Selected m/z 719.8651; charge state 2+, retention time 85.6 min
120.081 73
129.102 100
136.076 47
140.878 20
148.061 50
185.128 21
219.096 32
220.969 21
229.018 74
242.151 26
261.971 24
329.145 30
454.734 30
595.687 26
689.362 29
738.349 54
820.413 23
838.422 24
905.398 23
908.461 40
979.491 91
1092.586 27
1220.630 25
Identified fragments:
* 148.06 = y1 +E
* 219.10 = y2 +A
* 738.35 = b6
* 908.46 = b8 +VA
* 454.73 = b8 2+
* 979.49 = b9 +A
* 1092.59 = b10 +I
* 1220.63 = b11 +Q
* 329.15 = y3-H2O
* 185.13 = int AI
* 242.15 = int IQ
* 136.08 = imm Y
Proposed sequence: KYSDMIVAAIQAE
Chance of being right: 0.99
Modifications: none
Chemical formula: C63H103N15O21S
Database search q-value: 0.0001
Species: Homo sapiens
Observed mass: 1437.716 Da

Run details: Sample organism: Homo sapiens. Recorded for this sample: material: frontal cortex; clinical group: Alzheimer's disease. Protease: Lys-N. Mass spectrometer Orbitrap Eclipse, fragmentation HCD.